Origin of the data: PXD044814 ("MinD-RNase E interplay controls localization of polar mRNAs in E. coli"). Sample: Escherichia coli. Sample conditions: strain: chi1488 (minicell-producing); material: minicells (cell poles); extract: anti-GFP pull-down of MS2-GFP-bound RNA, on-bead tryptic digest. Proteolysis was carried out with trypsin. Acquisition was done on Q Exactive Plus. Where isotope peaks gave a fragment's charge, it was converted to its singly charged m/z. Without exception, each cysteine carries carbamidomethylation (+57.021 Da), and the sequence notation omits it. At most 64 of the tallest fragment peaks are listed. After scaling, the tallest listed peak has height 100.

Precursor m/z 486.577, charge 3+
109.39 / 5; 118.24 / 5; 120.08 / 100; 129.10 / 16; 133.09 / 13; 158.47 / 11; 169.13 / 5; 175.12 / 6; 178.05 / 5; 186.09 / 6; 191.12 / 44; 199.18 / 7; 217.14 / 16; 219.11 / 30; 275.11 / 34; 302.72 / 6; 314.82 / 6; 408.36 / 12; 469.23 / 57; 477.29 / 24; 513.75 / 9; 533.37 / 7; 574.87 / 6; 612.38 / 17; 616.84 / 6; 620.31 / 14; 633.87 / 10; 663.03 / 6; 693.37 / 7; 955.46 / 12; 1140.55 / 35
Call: AFVNADFDGFARK [90%]
Modified residues: none
Explained intensity: 62%
Protein: 2,3-bisphosphoglycerate-independent phosphoglycerate mutase (gpmI, Q8XDE9)
Taxon: Escherichia coli
Peak annotations:
693.37 y6
955.46 y8
513.75 y9^2+
1140.55 y10
620.31 y11^2+
219.11 b2
129.10 y1-H2O
469.23 y8-H2O^2+
191.12 a2
186.09 internal-NA
120.08 imm F